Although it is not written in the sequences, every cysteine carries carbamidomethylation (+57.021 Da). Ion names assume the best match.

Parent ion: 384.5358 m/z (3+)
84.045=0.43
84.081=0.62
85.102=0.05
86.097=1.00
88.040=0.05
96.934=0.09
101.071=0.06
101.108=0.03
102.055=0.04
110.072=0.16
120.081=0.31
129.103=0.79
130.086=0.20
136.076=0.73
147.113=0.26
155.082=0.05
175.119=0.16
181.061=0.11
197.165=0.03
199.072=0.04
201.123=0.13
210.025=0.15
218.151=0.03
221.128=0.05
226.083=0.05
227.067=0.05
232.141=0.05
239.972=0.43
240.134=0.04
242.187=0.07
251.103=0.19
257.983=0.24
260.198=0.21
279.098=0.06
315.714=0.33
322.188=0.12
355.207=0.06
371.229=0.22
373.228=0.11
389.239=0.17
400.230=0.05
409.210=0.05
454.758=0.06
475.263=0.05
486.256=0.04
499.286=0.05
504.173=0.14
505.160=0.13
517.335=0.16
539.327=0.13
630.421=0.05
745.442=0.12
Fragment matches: 147.113 y1+ +K, 260.198 y2+ +L, 389.239 y3+ +E, 517.335 y4+ +K, 630.421 y5+ +L, 315.714 y5++, 745.442 y6+ +D, 373.228 y6++, 454.758 y7++ +Y, 129.103 y1-H2O+, 130.086 y1-NH3+, 242.187 y2-H2O+, 371.229 y3-H2O+, 226.083 b2-H2O+, 227.067 b2-NH3+, 504.173 b4-H2O+, 505.160 b4-NH3+, 101.071 a1+, 251.103 int. DY-CO, 279.098 int. DY, 486.256 int. DLKE, 84.045 immonium E-H2O, 84.081 immonium K-NH3, 86.097 immonium L/I, 88.040 immonium D, 101.108 immonium K, 102.055 immonium E, 136.076 immonium Y
Putative IDs: {"QDYDLKELK": "99%"}
Modifications: none
Chemical formula: C51H82N12O18
Monoisotopic mass: 1150.5870 Da
Bond coverage: 7 of 8
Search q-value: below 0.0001
Measured neutral mass: 1150.586 Da
Order not fixed by the main ion series: Q1-D2

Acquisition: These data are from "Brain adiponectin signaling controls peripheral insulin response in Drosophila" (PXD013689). The sample comes from Drosophila melanogaster. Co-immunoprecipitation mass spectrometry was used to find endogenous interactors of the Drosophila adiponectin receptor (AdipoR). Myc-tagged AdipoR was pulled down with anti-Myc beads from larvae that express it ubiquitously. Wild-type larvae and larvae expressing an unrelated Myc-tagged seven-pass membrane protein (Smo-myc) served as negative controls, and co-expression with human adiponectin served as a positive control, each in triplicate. Sample details: material: whole larvae lysate; extract: anti-Myc immunoprecipitation. Peptides were produced with trypsin as the protease. The instrument in this experiment was Q Exactive.